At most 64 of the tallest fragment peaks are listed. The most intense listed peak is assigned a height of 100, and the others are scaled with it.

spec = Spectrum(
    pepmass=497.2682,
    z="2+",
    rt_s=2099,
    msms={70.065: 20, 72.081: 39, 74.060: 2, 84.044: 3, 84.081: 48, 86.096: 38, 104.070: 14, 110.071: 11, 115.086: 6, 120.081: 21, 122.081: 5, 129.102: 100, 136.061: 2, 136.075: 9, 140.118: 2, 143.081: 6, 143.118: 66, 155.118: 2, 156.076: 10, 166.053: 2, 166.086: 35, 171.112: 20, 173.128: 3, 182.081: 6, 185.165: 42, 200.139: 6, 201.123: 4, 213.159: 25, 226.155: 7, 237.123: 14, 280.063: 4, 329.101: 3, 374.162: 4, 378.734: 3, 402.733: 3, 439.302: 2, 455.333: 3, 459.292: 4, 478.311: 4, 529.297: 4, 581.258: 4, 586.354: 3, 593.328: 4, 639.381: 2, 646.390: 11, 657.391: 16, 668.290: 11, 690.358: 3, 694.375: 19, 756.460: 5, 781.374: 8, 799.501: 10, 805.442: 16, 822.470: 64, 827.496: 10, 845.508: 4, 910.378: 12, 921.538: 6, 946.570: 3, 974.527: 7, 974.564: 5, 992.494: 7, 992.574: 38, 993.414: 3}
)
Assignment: VIISSAKEM(+15.99), 0.55; else another sequence or form, 0.45
Interpreted peaks:
72.081 → immonium V
84.044 → immonium E-H2O
84.081 → immonium K-NH3
86.096 → immonium L/I
166.053 → y1
185.165 → a2
213.159 → b2
581.258 → y5
668.290 → y6
781.374 → y7
Likely co-fragmented peptide: AVKTKVEAF/2 at m/z 496.79, with y1 166.086, b2 171.112, y2 237.123, y5 593.328, y6 694.375, b7 756.460, y7 822.470, b8 827.496, y8 921.538

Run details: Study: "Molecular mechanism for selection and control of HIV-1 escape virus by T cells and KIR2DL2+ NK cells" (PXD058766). Species listed for the study: Homo sapiens and Human immunodeficiency virus 1. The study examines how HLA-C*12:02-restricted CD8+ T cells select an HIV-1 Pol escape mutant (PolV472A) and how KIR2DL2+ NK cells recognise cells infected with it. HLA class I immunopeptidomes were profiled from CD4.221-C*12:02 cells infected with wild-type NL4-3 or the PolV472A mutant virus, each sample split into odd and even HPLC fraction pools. The sample: strain: CD4.221-C*12:02; material: B lymphoblastoid cells; treatment: HIV-1 NL4-3 infection; genotype: virus wild type; time: 3 days post infection; extract: HLA class I peptides (W6/32 immunoprecipitation); fraction: odd fraction pool. Enzyme field: none; sample not digested. Acquired on Q Exactive HF.